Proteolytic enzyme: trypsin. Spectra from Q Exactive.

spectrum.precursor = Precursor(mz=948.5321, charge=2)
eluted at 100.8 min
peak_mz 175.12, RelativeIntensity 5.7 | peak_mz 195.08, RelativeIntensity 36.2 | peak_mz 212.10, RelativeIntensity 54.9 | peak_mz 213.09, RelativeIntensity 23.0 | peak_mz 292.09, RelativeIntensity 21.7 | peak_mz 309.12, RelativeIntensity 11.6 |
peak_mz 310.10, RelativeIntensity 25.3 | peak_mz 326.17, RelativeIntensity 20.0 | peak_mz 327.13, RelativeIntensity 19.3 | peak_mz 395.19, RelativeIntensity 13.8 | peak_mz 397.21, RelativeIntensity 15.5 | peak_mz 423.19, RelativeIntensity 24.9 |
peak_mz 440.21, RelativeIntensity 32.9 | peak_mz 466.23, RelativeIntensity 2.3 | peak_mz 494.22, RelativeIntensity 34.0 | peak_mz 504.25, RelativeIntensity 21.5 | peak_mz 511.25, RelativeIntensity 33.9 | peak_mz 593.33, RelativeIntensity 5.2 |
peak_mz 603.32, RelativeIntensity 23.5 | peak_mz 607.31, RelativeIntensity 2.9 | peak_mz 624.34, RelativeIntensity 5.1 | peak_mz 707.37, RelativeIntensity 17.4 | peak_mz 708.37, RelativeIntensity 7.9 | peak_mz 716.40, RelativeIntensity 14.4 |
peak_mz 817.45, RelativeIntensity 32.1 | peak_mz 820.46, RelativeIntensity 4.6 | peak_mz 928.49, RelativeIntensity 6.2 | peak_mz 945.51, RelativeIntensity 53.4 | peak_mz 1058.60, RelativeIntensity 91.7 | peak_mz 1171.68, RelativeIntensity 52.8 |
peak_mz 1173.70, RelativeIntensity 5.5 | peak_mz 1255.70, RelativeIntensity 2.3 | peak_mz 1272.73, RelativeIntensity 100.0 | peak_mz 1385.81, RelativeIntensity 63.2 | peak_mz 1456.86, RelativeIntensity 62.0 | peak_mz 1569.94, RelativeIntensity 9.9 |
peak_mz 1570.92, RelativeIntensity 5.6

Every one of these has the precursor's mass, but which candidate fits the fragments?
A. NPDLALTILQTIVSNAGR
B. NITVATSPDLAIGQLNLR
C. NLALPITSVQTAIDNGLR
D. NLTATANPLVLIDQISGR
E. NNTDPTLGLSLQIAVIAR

A; NPDLALTILQTIVSNAGR. Counting the matched b and y ions gives 17 for A, 1 for B, 1 for C, 1 for D and 1 for E.

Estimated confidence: almost certain
Annotation:
y1+: 175.12
y5+: 504.25
y6+: 603.32
y7+: 716.40
y8+: 817.45
y9+: 945.51
y10+: 1058.60
y11+: 1171.68
y12+: 1272.73
y13+: 1385.81
y14+: 1456.86
y15+: 1569.94
b2+: 212.10
b3+: 327.13
b4+: 440.21
b5+: 511.25
b6+: 624.34
y9-NH3+: 928.49
y12-NH3+: 1255.70
b2-NH3+: 195.08
b3-H2O+: 309.12
b3-NH3+: 310.10
b4-NH3+: 423.19
b5-NH3+: 494.22
b6-NH3+: 607.31
b7-H2O+: 707.37
b7-NH3+: 708.37
b8-H2O+: 820.46
int. PD: 213.09
int. PDL: 326.17
int. PDLA: 397.21